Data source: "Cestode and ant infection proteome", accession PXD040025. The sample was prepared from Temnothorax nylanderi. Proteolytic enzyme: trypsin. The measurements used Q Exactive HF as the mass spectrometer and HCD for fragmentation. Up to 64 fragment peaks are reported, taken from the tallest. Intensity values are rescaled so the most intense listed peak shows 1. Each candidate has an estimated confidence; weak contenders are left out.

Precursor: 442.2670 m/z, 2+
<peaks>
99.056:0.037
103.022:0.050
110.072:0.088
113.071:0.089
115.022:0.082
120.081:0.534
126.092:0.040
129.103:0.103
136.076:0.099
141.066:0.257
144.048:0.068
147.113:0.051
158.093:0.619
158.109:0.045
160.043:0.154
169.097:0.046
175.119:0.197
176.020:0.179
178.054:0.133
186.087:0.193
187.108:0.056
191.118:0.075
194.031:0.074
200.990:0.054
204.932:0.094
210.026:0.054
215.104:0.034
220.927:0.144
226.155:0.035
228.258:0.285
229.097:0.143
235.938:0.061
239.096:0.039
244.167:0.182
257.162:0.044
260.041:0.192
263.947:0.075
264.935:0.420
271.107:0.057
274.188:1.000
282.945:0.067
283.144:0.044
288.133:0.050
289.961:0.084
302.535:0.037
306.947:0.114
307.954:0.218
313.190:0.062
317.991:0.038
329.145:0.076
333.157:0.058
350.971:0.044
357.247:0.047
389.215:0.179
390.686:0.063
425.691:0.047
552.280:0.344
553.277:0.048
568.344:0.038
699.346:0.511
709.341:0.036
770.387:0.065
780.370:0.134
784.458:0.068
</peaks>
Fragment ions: y1 +K = 147.113, y2 +P = 244.167, y3 +L = 357.247, y7 = 784.458, b2 +VD = 215.104, b3 +N = 329.145, y1-H2O = 129.103, y2-H2O = 226.155, a2 = 187.108
First choice: VDNVVLPK (confidence 90%)
Modified residues: none
Theoretical neutral mass: 882.5175 Da
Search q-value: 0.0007
Source protein: Protein ERGIC-53 (LOC112454718, A0A6J1PST2)
Location: 219-226
Neutral mass: 882.519 Da
Order not fixed by the main ion series: none
Another precursor seems to contribute: NAFYDVR (2+, m/z 442.72): y1 = 175.119, b2 = 186.087, y2 = 274.188, b3 = 333.157, y3 = 389.215, y4 = 552.280, y5 = 699.346, y6 = 770.387